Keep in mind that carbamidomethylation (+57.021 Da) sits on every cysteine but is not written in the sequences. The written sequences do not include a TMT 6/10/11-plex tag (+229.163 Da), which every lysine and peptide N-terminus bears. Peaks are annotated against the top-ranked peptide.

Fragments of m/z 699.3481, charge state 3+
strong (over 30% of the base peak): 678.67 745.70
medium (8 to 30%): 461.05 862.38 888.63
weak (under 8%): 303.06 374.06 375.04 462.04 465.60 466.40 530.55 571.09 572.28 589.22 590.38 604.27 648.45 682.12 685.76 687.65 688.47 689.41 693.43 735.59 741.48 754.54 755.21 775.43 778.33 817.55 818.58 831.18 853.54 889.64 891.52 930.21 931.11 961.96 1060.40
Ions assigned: 303.06 -> y2 | 461.05 -> y4 | 589.22 -> y5 | 775.43 -> y7 | 831.18 -> b6 | 930.21 -> b7 | 862.38 -> b14++ | 571.09 -> y5-H2O | 745.70 -> b12-H2O++ | 888.63 -> b15-H2O++ | 462.04 -> y4 13C | 590.38 -> y5 13C | 931.11 -> b7 13C
Best hit: N[+0.9840]GVQAMVEFDSVQSAQR
Chance of being right: 0.85
Alternatives: anything else, 0.15
Bonds covered: 7 of 16

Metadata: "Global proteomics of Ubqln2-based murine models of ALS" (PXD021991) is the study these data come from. Organisms in this study: Homo sapiens and Mus musculus. Conditions of this sample: material: hippocampus; tmt channels: Ubqln2 knockout and wild type littermates mixed; method: TMT10-plex SPS-MS3, Orbitrap Fusion; fraction: 10. The proteins underwent trypsin digestion. Fragmentation used: CID. Low-resolution MS/MS; allow 0.5 m/z on fragment masses.